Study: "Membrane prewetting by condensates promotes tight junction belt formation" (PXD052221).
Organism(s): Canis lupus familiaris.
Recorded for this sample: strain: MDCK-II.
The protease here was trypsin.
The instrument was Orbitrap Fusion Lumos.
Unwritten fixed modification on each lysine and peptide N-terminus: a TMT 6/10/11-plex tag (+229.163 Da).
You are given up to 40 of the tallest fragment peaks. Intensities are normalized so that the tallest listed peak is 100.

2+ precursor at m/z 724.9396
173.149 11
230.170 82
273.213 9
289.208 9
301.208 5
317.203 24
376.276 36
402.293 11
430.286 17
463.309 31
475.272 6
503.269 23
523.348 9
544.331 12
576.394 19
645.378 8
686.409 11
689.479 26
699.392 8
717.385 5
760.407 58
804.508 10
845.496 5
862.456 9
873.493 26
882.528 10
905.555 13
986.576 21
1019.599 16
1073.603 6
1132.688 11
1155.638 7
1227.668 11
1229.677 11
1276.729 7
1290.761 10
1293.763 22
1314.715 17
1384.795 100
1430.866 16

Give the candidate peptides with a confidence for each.
SINTDIISK 0.99

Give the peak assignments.
tag ion 230.170 | a1 289.208 | b1 317.203 | y1 376.276 | a2 402.293 | b2 430.286 | y2 463.309 | b3 544.331 | y3 576.394 | b4 645.378 | y4 689.479 | b5 760.407 | y5 804.508 | a6 845.496 | b6 873.493 | y6 905.555 | b7 986.576 | y7 1019.599 | b8 1073.603 | y8 1132.688

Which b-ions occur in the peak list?
b1, b2, b3, b4, b5, b6, b7 and b8.

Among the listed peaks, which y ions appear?
y1, y2, y3, y4, y5, y6, y7 and y8.

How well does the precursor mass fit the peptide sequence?
Referenced to the computed m/z of 724.9399, the error is -0.4 ppm.

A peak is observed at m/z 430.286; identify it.
That peak, m/z 430.286, is b2: the first 2 residues (SI), charge 1+.